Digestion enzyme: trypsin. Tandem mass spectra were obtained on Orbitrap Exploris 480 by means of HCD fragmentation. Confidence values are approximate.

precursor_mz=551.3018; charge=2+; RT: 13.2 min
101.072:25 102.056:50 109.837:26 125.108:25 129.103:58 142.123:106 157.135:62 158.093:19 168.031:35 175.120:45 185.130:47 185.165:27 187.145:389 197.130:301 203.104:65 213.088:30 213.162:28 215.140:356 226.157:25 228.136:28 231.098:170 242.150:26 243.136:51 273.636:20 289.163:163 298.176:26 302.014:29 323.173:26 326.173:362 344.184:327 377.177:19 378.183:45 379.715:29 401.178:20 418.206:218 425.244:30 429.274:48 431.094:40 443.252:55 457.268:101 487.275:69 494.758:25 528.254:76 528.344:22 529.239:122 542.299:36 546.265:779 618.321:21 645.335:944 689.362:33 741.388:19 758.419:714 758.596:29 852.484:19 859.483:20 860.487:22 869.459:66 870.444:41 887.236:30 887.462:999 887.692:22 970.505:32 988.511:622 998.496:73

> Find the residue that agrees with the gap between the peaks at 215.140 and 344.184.
Gap of 129.044 observed, consistent with residue mass 129.043 for glutamate (E).

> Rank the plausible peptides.
ITELVQEGGR, probability 99%

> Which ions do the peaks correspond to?
175.120 (y_1+); 289.163 (y_3+); 418.206 (y_4+); 546.265 (y_5+); 273.636 (y_5++); 645.335 (y_6+); 323.173 (y_6++); 758.419 (y_7+); 379.715 (y_7++); 887.462 (y_8+); 988.511 (y_9+); 494.758 (y_9++); 215.140 (b_2+); 344.184 (b_3+); 457.268 (b_4+); 158.093 (y_1-NH3+); 401.178 (y_4-NH3+); 528.254 (y_5-H2O+); 529.239 (y_5-NH3+); 741.388 (y_7-NH3+); 869.459 (y_8-H2O+); 970.505 (y_9-H2O+); 197.130 (b_2-H2O+); 326.173 (b_3-H2O+); 187.145 (a_2+); 429.274 (a_4+); 542.299 (precursor-H2O++); 185.165 (internal LV-CO); 203.104 (internal TE-CO); 213.088 (internal TE-H2O); 213.162 (internal LV); 228.136 (internal VQ); 231.098 (internal TE); 243.136 (internal EL); 443.252 (internal TELV); 101.072 (Q immonium); 102.056 (E immonium)

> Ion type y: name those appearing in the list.
y1, y3, y4, y5, y6, y7, y8 and y9.

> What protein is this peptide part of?
Ketoisovalerate oxidoreductase subunit VorB (DEACI_2534, A0A8S0W3Y4), residues 345 to 354.

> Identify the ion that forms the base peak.
You are looking at y_8+ at m/z 887.462, which corresponds to the last 8 residues (ELVQEGGR), charge 1+.